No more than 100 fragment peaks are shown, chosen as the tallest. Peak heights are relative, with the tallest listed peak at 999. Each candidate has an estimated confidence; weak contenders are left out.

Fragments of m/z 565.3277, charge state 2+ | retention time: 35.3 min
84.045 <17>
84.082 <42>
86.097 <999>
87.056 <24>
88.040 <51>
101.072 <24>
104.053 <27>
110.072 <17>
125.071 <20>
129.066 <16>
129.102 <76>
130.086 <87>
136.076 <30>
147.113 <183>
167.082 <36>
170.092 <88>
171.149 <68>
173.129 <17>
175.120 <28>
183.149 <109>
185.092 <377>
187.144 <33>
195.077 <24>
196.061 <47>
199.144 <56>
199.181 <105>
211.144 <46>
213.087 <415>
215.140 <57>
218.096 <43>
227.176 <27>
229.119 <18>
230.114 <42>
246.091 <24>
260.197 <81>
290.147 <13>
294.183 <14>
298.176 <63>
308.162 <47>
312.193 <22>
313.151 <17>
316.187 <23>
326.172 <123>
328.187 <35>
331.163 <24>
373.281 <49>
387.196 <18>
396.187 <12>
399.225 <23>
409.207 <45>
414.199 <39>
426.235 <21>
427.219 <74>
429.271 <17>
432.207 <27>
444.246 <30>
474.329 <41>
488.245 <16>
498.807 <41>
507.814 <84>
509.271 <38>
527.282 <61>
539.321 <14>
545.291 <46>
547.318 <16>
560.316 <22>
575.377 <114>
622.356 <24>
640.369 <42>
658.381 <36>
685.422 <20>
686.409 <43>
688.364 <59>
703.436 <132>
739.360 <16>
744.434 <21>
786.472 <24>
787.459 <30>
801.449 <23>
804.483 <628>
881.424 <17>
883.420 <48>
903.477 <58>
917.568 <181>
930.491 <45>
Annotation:
84.045  Imm-Q-NH3
84.082  Imm-K-NH3
86.097  Imm-L/I
88.040  a1
101.072  Imm-Q
129.102  y1-H2O
130.086  y1-NH3
147.113  y1
183.149  int(PI-CO)
185.092  a2
187.144  int(IT-CO)
195.077  b2-H2O
199.181  int(LI-CO)
211.144  int(PI)
213.087  b2
215.140  int(IT)
227.176  int(LI)
230.114  int(TQ)
260.197  y2
294.183  int(PIT-H2O)
298.176  a3
308.162  b3-H2O
312.193  int(PIT)
313.151  int(TQT-H2O)
316.187  int(TTL)
326.172  b3
331.163  int(TQT)
373.281  y3
399.225  a4
409.207  b4-H2O
427.219  b4
429.271  int(TTLI)
432.207  int(TQTT)
444.246  int(ITQT)
474.329  y4
498.807  y9-H2O++
507.814  y9++
575.377  y5
685.422  y6-H2O
686.409  y6-NH3
703.436  y6
739.360  b7-H2O
786.472  y7-H2O
787.459  y7-NH3
804.483  y7
917.568  y8
Sequence: DPITQTTLIK
Confidence in the match: 99%
Calculated mass: 1128.6390 Da
Intensity explained: 79%
Bond coverage: 9 of 9
Protein: Signal peptidase I (lepB, A0A6L9JRV7)
Location: 113-122
Stretches of unproven order: none

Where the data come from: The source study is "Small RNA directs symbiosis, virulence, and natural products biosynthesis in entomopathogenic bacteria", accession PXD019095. Species sampled: Photorhabdus laumondii. Cell pellets lysed in deoxycholate buffer, reduced with TCEP, alkylated with chloroacetamide, trypsin digested, desalted on C18 spin columns; nanoLC C18 30 min gradient on Q Exactive Plus, label-free quantification. Protein cleavage by trypsin.